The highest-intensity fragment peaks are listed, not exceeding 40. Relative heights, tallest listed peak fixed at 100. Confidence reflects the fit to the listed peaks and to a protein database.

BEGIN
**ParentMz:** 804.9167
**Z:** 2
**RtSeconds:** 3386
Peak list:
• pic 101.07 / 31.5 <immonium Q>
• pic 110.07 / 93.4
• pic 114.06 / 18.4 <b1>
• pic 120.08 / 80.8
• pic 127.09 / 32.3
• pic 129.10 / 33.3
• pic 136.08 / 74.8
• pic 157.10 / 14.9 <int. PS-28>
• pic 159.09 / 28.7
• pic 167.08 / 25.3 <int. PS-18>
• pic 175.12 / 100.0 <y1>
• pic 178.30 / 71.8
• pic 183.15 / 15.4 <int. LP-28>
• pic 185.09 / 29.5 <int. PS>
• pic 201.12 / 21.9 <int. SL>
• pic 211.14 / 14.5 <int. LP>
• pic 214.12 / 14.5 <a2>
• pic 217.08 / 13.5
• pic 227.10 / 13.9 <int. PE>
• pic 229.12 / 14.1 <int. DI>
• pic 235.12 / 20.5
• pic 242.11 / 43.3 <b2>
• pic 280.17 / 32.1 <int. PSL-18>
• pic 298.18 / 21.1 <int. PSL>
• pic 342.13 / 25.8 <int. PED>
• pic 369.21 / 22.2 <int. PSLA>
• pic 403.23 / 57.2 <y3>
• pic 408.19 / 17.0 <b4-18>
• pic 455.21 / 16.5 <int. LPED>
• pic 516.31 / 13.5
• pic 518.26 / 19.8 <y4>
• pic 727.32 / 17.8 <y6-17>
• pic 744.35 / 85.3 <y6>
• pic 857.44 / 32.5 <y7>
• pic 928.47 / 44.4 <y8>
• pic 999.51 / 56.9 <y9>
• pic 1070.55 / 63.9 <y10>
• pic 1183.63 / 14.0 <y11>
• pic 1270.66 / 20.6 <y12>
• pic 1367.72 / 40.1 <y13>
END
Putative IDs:
- (ac)-AQPSLAAALPEDIDR (99%)
Error: +2.1 ppm
Matched intensity: 67%
Bonds covered: 12 of 14
From protein: V-type proton ATPase subunit H (O3P69_010404, A0AAW0TSM3)
Protein positions: 2-16
Taxon: Scylla paramamosain
Residues whose order the peaks leave open: P10-E11, I13-D14

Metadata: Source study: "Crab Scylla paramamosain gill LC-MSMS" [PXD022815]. Source organism: Scylla paramamosain. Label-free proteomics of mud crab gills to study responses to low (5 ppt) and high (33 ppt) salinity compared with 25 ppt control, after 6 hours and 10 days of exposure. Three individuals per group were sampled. Proteolysis was carried out with trypsin. Instrument: Orbitrap Fusion Lumos (fragmentation by HCD).